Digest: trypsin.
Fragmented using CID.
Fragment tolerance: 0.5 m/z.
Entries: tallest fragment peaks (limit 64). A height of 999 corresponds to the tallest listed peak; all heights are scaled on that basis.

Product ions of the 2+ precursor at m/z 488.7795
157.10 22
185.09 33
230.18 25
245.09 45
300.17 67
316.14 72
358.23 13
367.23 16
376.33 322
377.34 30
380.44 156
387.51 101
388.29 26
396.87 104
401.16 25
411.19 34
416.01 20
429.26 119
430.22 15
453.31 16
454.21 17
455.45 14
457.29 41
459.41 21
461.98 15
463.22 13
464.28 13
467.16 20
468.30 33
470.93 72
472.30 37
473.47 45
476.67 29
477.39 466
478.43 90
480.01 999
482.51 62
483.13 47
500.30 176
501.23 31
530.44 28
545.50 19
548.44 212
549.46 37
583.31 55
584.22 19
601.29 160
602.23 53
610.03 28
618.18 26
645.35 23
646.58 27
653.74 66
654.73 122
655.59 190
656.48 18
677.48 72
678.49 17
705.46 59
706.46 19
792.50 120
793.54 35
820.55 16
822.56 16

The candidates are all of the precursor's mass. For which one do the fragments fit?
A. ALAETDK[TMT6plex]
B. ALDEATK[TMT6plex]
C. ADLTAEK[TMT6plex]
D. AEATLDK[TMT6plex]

B, which is ALDEATK[TMT6plex].

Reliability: 0.99
Fragment matches: 157.10 = a2, 185.09 = b2, 300.17 = b3, 376.33 = y1, 377.34 = y1 M+1, 396.87 = y5++, 411.19 = b4-H2O, 429.26 = b4, 430.22 = b4 M+1, 459.41 = y2-H2O, 472.30 = a5, 477.39 = y2, 478.43 = y2 M+1, 480.01 = prec-H2O++, 500.30 = b5, 501.23 = b5 M+1, 530.44 = y3-H2O, 548.44 = y3, 549.46 = y3 M+1, 583.31 = b6-H2O, 584.22 = b6-H2O M+1, 601.29 = b6, 602.23 = b6 M+1, 677.48 = y4, 678.49 = y4 M+1, 792.50 = y5, 793.54 = y5 M+1